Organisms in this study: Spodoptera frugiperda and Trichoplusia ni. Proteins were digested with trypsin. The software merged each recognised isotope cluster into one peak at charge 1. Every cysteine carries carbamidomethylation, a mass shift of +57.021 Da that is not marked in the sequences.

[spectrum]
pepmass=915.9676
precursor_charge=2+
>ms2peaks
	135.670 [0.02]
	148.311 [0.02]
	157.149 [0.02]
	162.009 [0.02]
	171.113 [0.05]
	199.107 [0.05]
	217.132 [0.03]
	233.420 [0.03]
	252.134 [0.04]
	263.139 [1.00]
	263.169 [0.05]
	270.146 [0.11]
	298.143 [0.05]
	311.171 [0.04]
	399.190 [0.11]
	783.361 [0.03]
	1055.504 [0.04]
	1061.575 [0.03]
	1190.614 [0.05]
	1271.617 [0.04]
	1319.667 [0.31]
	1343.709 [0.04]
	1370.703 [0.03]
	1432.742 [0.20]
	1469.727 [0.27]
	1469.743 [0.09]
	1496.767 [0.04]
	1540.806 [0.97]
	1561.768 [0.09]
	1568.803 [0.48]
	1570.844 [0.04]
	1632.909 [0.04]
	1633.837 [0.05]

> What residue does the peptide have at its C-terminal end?
F = phenylalanine.

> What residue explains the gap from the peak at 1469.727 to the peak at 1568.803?
Measured gap 99.076 versus residue mass 99.068: a match to valine (V).

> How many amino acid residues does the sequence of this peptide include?
Residue count: 16.

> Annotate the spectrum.
171.113 is a2, 199.107 is b2, 252.134 is b3-H2O, 263.139 is y2, 270.146 is b3, 298.143 is PAE internal, 399.190 is b4, 1055.504 is b9, 1061.575 is y9, 1190.614 is y10, 1319.667 is y11, 1432.742 is y12, 1469.727 is b13, 1540.806 is a14, 1561.768 is y13, 1568.803 is b14

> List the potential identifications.
* TPAELEEERPFLGVPF (secure, 99%)

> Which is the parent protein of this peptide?
Fatty-acid amide hydrolase 2-B (LOC113492604, A0A7E5VCC2, Trichoplusia ni), residues 116 to 131.

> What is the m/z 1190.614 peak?
m/z 1190.614 is identified as y10, representing the last 10 residues (EERPFLGVPF), charge 1+.

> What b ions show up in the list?
b2, b3, b4, b9, b13 and b14.

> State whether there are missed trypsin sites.
None were missed.